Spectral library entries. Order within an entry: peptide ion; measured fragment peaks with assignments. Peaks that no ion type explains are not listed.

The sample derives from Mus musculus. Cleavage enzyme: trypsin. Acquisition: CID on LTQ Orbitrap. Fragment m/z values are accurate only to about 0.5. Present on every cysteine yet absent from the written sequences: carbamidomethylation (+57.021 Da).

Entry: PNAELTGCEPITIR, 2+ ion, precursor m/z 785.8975
(283.08 6) (b3),(288.20 3) (y2),(389.32 12) (y3),(395.21 5) (b4-17),(412.22 11) (b4),(507.26 4) (b5-18),(508.18 4) (b5-17),(525.22 12) (b5),
(581.32 4) (y5-18),(599.44 81) (y5),(600.32 11) (y5 13C),(608.34 16) (b6-18),(626.27 8) (b6),(665.27 8) (b7-18),(683.32 4) (b7),(710.52 3) (y6-18),
(728.49 25) (y6),(729.59 3) (y6 13C),(825.32 5) (b8-18),(843.24 4) (b8),(888.58 20) (y7),(945.52 83) (y8),(946.42 4) (y8 13C),(954.42 8) (b9-18),
(972.37 10) (b9),(1028.43 3) (y9-18),(1046.50 100) (y9),(1047.54 5) (y9 13C),(1141.66 3) (y10-18),(1159.77 32) (y10),(1160.71 3) (y10 13C),(1164.66 4) (b11-18),
(1182.58 9) (b11),(1283.62 3) (b12),(1288.54 15) (y11),(1359.62 16) (y12),(1378.63 5) (b13-18),(1396.73 6) (b13)
Reliability: 99%

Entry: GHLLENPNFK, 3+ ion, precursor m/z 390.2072
(253.05 61) (y4^2),(275.62 9) (b5^2),(294.14 3) (y2),(310.18 34) (y5^2),(324.16 74) (b6-18^2 or b6-17^2),(332.65 27) (b6^2),(372.51 9) (b7-18^2 or b7-17^2),(381.29 8) (b7^2),
(408.23 4) (y3),(421.18 12) (b4),(505.32 100) (y4),(550.19 13) (b5),(619.31 14) (y5),(664.30 20) (b6),(731.35 4) (y6-17)
Reliability: 99%